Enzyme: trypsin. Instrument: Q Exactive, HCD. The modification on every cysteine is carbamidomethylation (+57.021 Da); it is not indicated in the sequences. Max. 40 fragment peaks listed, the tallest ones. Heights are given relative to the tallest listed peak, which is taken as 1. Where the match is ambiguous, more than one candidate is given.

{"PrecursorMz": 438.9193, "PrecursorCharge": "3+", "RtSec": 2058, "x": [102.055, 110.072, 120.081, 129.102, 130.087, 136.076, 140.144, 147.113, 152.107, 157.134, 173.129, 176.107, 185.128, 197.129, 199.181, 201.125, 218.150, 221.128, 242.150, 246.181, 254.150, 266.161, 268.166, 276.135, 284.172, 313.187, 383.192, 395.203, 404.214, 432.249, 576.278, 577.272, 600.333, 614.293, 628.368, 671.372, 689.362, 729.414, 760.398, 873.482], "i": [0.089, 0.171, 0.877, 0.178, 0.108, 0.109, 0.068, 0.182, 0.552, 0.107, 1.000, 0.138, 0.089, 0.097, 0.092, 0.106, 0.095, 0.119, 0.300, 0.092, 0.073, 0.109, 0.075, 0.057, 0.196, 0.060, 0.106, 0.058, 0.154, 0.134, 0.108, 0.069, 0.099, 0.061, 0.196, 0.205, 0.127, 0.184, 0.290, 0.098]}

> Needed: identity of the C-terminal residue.
Residue: lysine (K).

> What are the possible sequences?
AGFLAAIAK(cr)GEAK (99%)

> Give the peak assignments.
147.11 y1 | 218.15 y2 | 404.21 y4 | 600.33 y5 | 671.37 y6 | 276.14 b3 | 129.10 y1-H2O | 130.09 y1-NH3 | 201.13 y2-NH3 | 383.19 int K(cr)GE | 102.06 imm(E) | 120.08 imm(F)

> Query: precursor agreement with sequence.
The calculated m/z comes out at 438.9187, for an error of +1.3 ppm.